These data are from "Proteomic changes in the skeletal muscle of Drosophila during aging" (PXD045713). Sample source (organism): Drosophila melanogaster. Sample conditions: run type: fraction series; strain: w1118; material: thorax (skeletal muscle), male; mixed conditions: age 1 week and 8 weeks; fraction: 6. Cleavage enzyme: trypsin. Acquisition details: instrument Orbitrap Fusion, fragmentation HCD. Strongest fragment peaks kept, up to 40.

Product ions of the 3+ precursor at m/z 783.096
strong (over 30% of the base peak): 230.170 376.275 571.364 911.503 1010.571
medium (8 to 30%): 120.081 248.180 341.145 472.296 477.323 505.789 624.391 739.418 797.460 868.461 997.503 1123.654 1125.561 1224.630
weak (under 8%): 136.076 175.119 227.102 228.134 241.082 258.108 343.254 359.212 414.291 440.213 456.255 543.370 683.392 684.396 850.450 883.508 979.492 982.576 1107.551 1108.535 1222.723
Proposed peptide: (tmt)-ELVPENVIVQEEDFTK(tmt)
Confidence: 99%
Mods: a TMT 6/10/11-plex tag on the N-terminus and a TMT 6/10/11-plex tag on K16; Calculated monoisotopic mass: 2346.2724 Da; From protein: Peroxisomal ATPase PEX6 (Pex6, A1Z8D1); Species: Drosophila melanogaster
Annotation:
120.081: imm F
227.102: PE internal
228.134: VQ internal
230.170: tag ion
258.108: QE internal
341.145: PEN internal
359.212: b1+
376.275: y1+
440.213: VPEN internal
472.296: b2+
477.323: y2+
543.370: a3+
571.364: b3+
624.391: y3+
739.418: y4+
797.460: b5+
850.450: y5-H2O+
868.461: y5+
883.508: a6+
911.503: b6+
979.492: y6-H2O+
982.576: a7+
997.503: y6+
1010.571: b7+
1107.551: y7-H2O+
1108.535: y7-NH3+
1123.654: b8+
1125.561: y7+
1222.723: b9+
1224.630: y8+